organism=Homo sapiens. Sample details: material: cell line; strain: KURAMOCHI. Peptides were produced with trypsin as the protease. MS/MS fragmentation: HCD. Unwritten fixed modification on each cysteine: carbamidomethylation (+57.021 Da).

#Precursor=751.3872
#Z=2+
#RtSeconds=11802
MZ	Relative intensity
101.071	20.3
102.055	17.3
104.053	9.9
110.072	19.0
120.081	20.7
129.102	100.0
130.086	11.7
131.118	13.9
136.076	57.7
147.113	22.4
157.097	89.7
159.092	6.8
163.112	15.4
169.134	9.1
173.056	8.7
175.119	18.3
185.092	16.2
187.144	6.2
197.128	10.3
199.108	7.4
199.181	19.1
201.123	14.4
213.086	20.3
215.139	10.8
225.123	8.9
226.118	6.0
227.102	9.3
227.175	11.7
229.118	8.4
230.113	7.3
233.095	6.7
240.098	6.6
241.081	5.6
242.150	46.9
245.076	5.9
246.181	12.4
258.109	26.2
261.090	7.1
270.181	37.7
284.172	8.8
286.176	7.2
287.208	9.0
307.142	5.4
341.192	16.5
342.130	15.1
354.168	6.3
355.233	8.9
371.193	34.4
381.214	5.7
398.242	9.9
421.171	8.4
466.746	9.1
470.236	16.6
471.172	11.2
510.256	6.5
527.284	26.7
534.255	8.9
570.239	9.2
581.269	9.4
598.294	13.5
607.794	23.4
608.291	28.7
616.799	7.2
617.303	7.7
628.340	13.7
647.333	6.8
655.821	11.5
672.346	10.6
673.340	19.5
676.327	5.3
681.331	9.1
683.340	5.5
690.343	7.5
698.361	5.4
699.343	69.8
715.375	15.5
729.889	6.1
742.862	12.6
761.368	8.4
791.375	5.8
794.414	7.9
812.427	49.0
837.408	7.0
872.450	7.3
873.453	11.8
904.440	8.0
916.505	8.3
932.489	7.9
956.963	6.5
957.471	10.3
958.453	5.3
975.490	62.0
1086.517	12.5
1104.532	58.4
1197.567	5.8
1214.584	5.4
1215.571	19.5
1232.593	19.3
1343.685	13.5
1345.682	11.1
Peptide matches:
* [Carbamyl]-ILQEYITQEGHK | firm
PTMs: carbamylation on the N-terminus
Explained intensity: 67%
Cleavages seen: 11 of 11
Precursor neutral mass: 1500.760 Da
Order not fixed by the main ion series: none
Assignments:
y_1	147.113
y_2	284.172
y_3	341.192
y_4	470.236
y_5	598.294
y_6	699.343
y_7	812.427
y_8	975.490
y_9	1104.532
y_10	1232.593
y_10^2	616.799
y_11	1345.682
y_11^2	673.340
b_1	157.097
b_2	270.181
b_3	398.242
b_4	527.284
b_5	690.343
y_1-NH3	130.086
y_5-NH3	581.269
y_6-H2O	681.331
y_7-H2O	794.414
y_8-H2O	957.471
y_9-H2O	1086.517
y_10-H2O	1214.584
y_10-NH3	1215.571
y_10-H2O^2	607.794
y_10-NH3^2	608.291
b_3-NH3	381.214
b_4-NH3	510.256
a_1	129.102
internal IT-CO	187.144
internal IT-H2O	197.128
internal IT	215.139
internal TQ	230.113
internal QE-H2O	240.098
internal LQ	242.150
internal QE	258.109
internal LQE	371.193
internal QEY	421.171
internal LQEY	534.255
Q immonium	101.071
E immonium	102.055
H immonium	110.072
Y immonium	136.076
y_10^2 iso1	617.303